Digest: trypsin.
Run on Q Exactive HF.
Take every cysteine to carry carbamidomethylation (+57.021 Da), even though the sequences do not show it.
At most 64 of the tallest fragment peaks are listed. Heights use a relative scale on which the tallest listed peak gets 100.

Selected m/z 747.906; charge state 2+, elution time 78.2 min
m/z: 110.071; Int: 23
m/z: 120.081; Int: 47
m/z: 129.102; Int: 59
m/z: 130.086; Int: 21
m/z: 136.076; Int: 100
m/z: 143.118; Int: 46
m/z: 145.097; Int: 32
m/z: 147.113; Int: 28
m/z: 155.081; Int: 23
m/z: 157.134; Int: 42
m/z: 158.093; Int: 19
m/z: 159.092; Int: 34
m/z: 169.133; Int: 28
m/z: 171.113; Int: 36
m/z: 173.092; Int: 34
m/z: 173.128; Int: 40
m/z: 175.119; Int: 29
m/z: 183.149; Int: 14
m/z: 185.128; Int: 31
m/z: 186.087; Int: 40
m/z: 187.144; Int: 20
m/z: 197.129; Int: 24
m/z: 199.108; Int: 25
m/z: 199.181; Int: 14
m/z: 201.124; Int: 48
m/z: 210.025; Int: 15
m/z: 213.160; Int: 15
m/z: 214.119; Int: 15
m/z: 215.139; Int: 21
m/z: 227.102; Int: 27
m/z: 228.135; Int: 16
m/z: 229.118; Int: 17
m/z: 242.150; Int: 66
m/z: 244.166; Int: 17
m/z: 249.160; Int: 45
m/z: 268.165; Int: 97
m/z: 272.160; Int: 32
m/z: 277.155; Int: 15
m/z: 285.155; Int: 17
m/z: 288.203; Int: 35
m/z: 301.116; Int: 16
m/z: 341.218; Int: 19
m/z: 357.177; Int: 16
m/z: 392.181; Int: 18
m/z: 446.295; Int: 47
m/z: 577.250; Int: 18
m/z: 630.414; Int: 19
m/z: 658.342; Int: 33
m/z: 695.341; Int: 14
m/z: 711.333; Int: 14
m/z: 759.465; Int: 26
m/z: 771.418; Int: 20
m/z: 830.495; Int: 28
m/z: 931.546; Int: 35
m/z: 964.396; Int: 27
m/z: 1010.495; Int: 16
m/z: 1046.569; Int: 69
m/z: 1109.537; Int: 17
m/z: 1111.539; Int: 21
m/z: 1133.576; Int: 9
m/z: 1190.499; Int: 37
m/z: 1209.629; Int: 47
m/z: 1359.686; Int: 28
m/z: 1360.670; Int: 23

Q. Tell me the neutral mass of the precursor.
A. First m/z − 1.00728, then × 2: 1493.797 Da.

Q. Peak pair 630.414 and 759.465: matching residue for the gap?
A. The spacing of 129.051 matches glutamate (E), whose residue mass is 129.043.

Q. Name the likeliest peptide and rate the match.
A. ATLYDTAEAISLVK, very strong, 99%

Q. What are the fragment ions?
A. 147.113 is y1 +K, 446.295 is y4 +SLV, 630.414 is y6 +AI, 759.465 is y7 +E, 830.495 is y8 +A, 931.546 is y9 +T, 1046.569 is y10 +D, 1209.629 is y11 +Y, 173.092 is b2 +AT, 129.102 is y1-H2O, 130.086 is y1-NH3, 155.081 is b2-H2O, 268.165 is b3-H2O, 145.097 is a2, 272.160 is int. AIS, 392.181 is int. LYD, 136.076 is Y immonium